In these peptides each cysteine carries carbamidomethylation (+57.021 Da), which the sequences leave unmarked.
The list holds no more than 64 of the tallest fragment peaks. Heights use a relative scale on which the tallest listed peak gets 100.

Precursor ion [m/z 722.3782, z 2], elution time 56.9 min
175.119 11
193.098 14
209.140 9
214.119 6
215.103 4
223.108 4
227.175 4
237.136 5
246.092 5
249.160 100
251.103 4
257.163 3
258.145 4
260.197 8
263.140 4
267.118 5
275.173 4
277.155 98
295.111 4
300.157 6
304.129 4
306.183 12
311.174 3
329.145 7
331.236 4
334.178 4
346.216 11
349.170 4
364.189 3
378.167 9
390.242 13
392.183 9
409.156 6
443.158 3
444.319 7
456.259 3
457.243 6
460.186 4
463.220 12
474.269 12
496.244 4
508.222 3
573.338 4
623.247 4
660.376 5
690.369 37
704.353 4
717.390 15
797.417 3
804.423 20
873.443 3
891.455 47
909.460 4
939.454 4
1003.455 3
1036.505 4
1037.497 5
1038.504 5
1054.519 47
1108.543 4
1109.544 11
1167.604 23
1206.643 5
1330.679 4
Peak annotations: 223.108 int YS-28 | 249.160 a2 | 251.103 int YS | 257.163 y2-18 | 258.145 y2-17 | 275.173 y2 | 277.155 b2 | 364.189 int IYS | 390.242 b3 | 456.259 y4-18 | 457.243 y4-17 | 474.269 y4 | 573.338 y5 | 660.376 y6 | 717.390 y7 | 804.423 y8 | 873.443 y9-18 | 891.455 y9 | 1036.505 y10-18 | 1037.497 y10-17 | 1038.504 y10-17 isotope | 1054.519 y10 | 1167.604 y11 | 1330.679 y12
Peptide call: IYIYSSGSVQAQK
Estimated confidence: 0.99
Next best: none
PTMs: none; Elemental formula: C65H102N16O21; Calculated mass: 1442.7405 Da; Error: +0.9 ppm; Matched intensity: 62%; Observed mass: 1442.742 Da

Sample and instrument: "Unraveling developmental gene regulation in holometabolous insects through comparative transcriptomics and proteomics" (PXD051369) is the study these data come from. Organism(s): Bombyx mori. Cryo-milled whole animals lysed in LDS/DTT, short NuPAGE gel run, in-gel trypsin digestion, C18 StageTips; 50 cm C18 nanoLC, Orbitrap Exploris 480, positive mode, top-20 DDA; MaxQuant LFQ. Recorded for this sample: material: whole animal; time: pupa, day 3 post-pupation; stage: pupa. Peptides were produced with trypsin as the protease. Peptides were fragmented with HCD and the spectra were recorded on Orbitrap Exploris 480.